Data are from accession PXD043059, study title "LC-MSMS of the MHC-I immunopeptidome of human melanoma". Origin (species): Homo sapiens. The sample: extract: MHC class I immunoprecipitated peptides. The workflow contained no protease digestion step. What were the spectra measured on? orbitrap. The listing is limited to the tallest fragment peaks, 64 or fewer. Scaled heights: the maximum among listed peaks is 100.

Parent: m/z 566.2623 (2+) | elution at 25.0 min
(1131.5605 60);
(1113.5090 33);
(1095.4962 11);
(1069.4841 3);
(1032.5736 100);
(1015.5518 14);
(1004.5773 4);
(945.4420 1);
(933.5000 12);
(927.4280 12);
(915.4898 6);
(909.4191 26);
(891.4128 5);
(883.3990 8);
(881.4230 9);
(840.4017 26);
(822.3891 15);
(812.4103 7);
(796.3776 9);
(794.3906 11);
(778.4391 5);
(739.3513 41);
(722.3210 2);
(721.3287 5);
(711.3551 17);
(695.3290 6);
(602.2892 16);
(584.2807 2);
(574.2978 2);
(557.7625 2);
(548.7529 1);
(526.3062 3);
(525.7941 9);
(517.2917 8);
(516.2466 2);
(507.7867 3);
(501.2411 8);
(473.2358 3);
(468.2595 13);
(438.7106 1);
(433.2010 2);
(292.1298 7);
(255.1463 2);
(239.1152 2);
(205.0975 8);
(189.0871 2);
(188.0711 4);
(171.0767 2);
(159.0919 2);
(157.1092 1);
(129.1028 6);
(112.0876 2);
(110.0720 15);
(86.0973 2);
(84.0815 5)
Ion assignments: [(110.0720, "H immonium"), (112.0876, "R-NH3 immonium"), (159.0919, "W immonium"), (205.0975, "y1+"), (292.1298, "y2+"), (501.2411, "b4+"), (574.2978, "a5+"), (584.2807, "b5-H2O+"), (602.2892, "b5+"), (711.3551, "a6+"), (722.3210, "b6-NH3+"), (739.3513, "b6+"), (822.3891, "b7-H2O+"), (840.4017, "b7+"), (909.4191, "b8-H2O+"), (927.4280, "b8+")]
Top hit: RTNETHTSW, 99%
Theoretical neutral mass: 1130.5105 Da
Intensity explained: 34%
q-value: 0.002
Observed mass: 1130.510 Da